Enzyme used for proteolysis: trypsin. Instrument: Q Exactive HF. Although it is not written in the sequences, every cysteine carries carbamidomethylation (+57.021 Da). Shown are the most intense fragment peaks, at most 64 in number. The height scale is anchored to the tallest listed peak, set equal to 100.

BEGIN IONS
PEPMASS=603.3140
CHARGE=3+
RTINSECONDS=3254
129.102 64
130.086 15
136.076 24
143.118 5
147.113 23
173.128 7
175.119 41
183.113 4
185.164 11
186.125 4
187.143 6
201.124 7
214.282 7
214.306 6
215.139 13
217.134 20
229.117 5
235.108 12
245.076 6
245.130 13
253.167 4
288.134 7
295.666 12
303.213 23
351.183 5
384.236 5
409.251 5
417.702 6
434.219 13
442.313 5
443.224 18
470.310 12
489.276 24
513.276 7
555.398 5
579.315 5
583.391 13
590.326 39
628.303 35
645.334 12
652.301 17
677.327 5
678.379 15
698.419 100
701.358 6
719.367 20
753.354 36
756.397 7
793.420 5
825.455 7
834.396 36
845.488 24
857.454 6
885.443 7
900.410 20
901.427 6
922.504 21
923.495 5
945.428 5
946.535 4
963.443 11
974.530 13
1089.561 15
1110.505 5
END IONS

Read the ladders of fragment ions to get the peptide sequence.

The precursor at m/z 603.3140, charge 3+, has a neutral mass of 1806.920 Da.

Reading the y ions from the C-terminus, with water plus a proton (19.018) as the start:
y1 175.119: +156.101 = R
y2 303.213: +128.094 = K
y? 489.276: +186.063 = a gap, perhaps W, or A + D, or E + G
y? 590.326: +101.050 = T
y? 719.367: +129.041 = E
y? 834.396: +115.029 = D
y? 963.443: +129.047 = E
y? 1110.505: +147.062 = F
The gap from the last y ion to the whole peptide (MH+) is 697.42, which corresponds to a stretch that the mass alone does not identify

b series, read from the N-terminus, beginning at a proton (1.007):
b? 470.310: +469.303 = a stretch that the mass alone does not identify
b? 583.391: +113.081 = L/I
b? 698.419: +115.028 = D
b? 845.488: +147.069 = F
b? 974.530: +129.042 = E
b? 1089.561: +115.031 = D

Partial sequence: [gap 469.303]LDFEDET[gap 186.063]KR. L stands for leucine or isoleucine, which have the same mass.

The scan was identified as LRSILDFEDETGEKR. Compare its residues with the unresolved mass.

LRSI weighs 469.301, for the gap of 469.303.
GE weighs 186.064, for the gap of 186.063.
The whole peptide comes to 1806.911 Da, against 1806.920 measured.

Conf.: 0.99
Labelled peaks: 173.128 = int. SI-CO | 175.119 = y1 | 183.113 = int. SI-H2O | 201.124 = int. SI | 229.117 = int. LD | 245.076 = int. ED | 253.167 = b2-NH3 | 295.666 = y5++ | 303.213 = y2 | 351.183 = y6-H2O++ | 417.702 = y7++ | 442.313 = a4 | 470.310 = b4 | 489.276 = y4 | 555.398 = a5 | 583.391 = b5 | 590.326 = y5 | 698.419 = b6 | 701.358 = y6-H2O | 719.367 = y6 | 753.354 = b13++ | 834.396 = y7 | 845.488 = b7 | 945.428 = y8-H2O | 946.535 = a8 | 963.443 = y8 | 974.530 = b8 | 1089.561 = b9 | 1110.505 = y9